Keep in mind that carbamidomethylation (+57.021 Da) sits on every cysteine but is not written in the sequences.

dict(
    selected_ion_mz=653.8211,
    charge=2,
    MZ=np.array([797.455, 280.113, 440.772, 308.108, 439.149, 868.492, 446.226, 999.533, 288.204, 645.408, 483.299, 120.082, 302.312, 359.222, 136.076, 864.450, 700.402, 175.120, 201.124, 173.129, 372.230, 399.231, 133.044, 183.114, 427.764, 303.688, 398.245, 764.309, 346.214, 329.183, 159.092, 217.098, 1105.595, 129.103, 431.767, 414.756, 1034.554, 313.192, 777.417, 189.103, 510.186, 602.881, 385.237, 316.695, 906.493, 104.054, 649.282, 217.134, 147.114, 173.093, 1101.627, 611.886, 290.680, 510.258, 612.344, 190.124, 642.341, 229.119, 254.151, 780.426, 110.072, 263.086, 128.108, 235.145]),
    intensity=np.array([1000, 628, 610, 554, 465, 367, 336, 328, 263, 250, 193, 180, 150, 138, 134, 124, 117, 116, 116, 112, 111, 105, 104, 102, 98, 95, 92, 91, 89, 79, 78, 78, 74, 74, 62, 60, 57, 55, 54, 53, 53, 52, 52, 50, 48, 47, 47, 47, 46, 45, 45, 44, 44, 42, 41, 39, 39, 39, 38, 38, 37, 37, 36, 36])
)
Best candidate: CFMAPPVTDLR (99%)
Modified residues: only the fixed ones
Chemical formula: C57H91N15O16S2
Theoretical neutral mass: 1305.6210 Da
Intensity explained: 54%
Cleavages seen: 6 of 10
From protein: Oxygen-dependent coproporphyrinogen-III oxidase, mitochondrial (CPOX, E1BKY9)
Location: 124-134
Protein's organism: Bos taurus
Measured neutral mass: 1305.628 Da
Residues whose order the peaks leave open: C1-F2, P6-D9
Fragment ions:
y7	797.455
a2	280.113
b2	308.108
b3	439.149
y8	868.492
y9	999.533
y2	288.204
F immonium	120.082
y6	700.402
y1	175.120
internal VT	201.124
internal VT-28	173.129
y7^2	399.231
a1	133.044
internal VT-18	183.114
b4	510.186
M immonium	104.054
internal PPVTD	510.258
internal DL	229.119
y7-17	780.426

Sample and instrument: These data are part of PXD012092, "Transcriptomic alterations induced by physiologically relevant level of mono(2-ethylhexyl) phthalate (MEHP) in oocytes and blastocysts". The material is from Bos taurus. Sample details: material: in vitro matured oocytes (pool of 200). For digestion, trypsin was used. Measured on Q Exactive.